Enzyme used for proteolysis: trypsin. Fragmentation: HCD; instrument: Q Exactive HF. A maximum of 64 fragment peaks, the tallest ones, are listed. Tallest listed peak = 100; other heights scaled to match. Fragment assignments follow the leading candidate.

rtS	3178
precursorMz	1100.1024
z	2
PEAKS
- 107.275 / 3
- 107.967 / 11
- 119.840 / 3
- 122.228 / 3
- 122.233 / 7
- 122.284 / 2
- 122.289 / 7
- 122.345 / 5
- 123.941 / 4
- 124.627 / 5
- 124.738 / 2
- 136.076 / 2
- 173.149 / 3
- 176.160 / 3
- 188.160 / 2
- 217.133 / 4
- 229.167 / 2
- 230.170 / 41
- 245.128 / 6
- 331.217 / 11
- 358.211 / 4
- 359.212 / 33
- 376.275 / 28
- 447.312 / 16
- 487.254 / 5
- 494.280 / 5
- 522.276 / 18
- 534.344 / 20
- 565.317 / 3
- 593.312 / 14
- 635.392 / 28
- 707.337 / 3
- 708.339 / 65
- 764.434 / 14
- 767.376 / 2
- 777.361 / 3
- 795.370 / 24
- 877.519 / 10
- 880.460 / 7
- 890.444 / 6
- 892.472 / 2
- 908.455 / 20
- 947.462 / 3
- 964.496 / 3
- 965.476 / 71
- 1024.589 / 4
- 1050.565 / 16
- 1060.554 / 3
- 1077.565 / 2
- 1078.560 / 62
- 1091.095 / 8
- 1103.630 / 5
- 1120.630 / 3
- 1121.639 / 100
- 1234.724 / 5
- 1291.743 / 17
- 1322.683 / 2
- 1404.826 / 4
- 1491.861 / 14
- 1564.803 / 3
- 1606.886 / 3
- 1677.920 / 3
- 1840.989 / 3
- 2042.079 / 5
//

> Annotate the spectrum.
- 376.275: y1
- 447.312: y2
- 534.344: y3
- 635.392: y4
- 764.434: y5
- 877.519: y6
- 1024.589: y7
- 1121.639: y8
- 1234.724: y9
- 1291.743: y10
- 1404.826: y11
- 1491.861: y12
- 1606.886: y13
- 1677.920: y14
- 1840.989: y15
- 359.212: b1
- 522.276: b2
- 593.312: b3
- 708.339: b4
- 795.370: b5
- 908.455: b6
- 965.476: b7
- 1078.560: b8
- 1322.683: b10
- 1564.803: b12
- 1103.630: y8-H2O
- 777.361: b5-H2O
- 890.444: b6-H2O
- 947.462: b7-H2O
- 1060.554: b8-H2O
- 331.217: a1
- 494.280: a2
- 565.317: a3
- 767.376: a5
- 880.460: a6
- 1050.565: a8
- 1091.095: precursor-H2O++
- 217.133: internal PF-CO
- 245.128: internal PF
- 358.211: internal IPF
- 487.254: internal PFLE
- 136.076: imm Y
- 230.170: tag ion

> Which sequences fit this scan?
[TMT6plex]-EYADSLGIPFLETSAK[TMT6plex] 0.99

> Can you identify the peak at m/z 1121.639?
That peak, m/z 1121.639, is y8: the last 8 residues (PFLETSAK), charge 1+.

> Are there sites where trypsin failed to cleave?
No missed cleavages.

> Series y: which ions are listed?
y1, y2, y3, y4, y5, y6, y7, y8, y9, y10, y11, y12, y13, y14 and y15.